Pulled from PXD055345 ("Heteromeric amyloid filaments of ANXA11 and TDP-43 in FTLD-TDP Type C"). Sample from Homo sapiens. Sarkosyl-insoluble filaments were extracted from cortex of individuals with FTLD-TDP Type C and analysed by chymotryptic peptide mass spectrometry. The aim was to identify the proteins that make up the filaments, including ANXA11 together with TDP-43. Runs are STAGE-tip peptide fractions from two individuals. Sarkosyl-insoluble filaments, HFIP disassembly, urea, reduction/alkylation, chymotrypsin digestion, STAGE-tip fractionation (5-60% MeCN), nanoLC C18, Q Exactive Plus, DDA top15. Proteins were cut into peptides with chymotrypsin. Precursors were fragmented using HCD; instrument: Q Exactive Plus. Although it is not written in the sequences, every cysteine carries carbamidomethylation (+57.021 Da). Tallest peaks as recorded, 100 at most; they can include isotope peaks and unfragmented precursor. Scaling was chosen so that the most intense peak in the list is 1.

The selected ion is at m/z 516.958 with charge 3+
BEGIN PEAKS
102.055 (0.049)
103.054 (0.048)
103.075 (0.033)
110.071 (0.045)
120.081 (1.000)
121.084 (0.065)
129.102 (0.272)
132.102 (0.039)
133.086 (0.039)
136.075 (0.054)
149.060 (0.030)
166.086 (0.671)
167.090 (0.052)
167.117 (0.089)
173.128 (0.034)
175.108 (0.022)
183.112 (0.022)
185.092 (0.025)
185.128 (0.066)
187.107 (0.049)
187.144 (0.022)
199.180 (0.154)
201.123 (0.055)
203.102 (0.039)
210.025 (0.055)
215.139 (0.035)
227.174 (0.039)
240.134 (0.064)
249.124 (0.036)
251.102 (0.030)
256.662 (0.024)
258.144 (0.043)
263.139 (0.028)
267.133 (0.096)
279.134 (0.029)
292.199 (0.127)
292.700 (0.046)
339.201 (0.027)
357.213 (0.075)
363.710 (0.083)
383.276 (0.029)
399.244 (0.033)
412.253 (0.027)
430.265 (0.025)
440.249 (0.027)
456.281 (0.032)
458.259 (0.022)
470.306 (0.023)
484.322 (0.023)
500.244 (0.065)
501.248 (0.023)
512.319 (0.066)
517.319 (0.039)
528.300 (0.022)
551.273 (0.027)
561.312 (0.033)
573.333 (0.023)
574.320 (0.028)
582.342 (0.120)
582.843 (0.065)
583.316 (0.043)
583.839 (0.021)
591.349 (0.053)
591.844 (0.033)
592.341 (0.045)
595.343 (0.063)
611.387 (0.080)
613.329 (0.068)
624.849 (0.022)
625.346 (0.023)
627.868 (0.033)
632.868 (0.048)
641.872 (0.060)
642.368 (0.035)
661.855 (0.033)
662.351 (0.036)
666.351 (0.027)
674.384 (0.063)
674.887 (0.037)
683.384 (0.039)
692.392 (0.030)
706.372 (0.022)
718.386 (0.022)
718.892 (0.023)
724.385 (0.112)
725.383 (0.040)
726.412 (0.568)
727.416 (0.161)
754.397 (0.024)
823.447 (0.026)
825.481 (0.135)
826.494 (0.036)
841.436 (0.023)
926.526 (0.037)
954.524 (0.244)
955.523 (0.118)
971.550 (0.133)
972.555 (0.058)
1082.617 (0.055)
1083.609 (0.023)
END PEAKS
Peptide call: LIREVDVEKVTTF (confidence 99%)
Theoretical neutral mass: 1547.8559 Da
Cleavages seen: 12 of 12
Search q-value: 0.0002
Precursor neutral mass: 1547.852 Da
Residues whose order the peaks leave open: none
Interpreted peaks: 102.055 is immonium E | 120.081 is immonium F | 121.084 is immonium F isotope | 166.086 is y1 | 167.090 is y1 isotope | 173.128 is int VT-CO | 175.108 is int TT-CO | 183.112 is int VT-H2O | 185.092 is int TT-H2O | 199.180 is a2 | 201.123 is int VT | 203.102 is int TT | 227.174 is b2 | 240.134 is int EK-H2O | 249.124 is y2-H2O | 256.662 is b4++ | 258.144 is int EK | 267.133 is y2 | 339.201 is int VEK-H2O | 357.213 is int VEK | 363.710 is b6++ | 383.276 is b3 | 430.265 is int KVTT | 456.281 is int VEKV | 458.259 is int EKVT | 484.322 is a4 | 500.244 is int REVD | 501.248 is int REVD isotope | 512.319 is b4 | 582.342 is b10-H2O++ | 582.843 is b10-H2O++ isotope | 591.349 is b10++ | 595.343 is y5 | 611.387 is b5 | 632.868 is b11-H2O++ | 641.872 is b11++ | 642.368 is b11++ isotope | 661.855 is y11++ | 662.351 is y11++ isotope | 683.384 is b12-H2O++ | 692.392 is b12++ | 706.372 is y6-H2O | 718.386 is y12++ | 718.892 is y12++ isotope | 724.385 is y6 | 725.383 is y6 isotope | 726.412 is b6 | 727.416 is b6 isotope | 823.447 is y7 | 825.481 is b7 | 926.526 is a8 | 954.524 is b8 | 955.523 is b8 isotope | 1082.617 is b9